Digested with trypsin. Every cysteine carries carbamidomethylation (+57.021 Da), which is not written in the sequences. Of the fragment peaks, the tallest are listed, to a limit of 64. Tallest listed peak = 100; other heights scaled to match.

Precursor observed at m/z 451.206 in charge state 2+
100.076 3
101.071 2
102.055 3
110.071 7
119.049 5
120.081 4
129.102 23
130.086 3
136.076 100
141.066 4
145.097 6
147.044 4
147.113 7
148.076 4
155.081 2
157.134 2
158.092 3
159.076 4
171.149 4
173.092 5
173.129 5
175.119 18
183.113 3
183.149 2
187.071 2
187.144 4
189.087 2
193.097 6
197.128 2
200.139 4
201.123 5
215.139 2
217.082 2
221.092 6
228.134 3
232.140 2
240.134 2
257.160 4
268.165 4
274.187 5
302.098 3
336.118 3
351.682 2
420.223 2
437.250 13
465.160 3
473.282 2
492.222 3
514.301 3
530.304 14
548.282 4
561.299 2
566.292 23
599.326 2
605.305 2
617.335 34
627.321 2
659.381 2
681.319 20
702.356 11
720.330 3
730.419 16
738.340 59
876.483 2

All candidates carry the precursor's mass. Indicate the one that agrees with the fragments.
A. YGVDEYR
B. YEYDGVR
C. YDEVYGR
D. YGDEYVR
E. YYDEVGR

Chosen: D (YGDEYVR). Looking at matched b and y ions, we get 4 for A, 3 for B, 3 for C, 9 for D and 3 for E.

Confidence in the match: 99%
What each peak is: 102.055: immonium E, 136.076: immonium Y, 158.092: y1-NH3, 175.119: y1, 193.097: a2, 221.092: b2, 257.160: y2-NH3, 274.187: y2, 302.098: int(GDE), 336.118: b3, 420.223: y3-NH3, 437.250: y3, 465.160: b4, 548.282: y4-H2O, 566.292: y4, 681.319: y5, 720.330: y6-H2O, 738.340: y6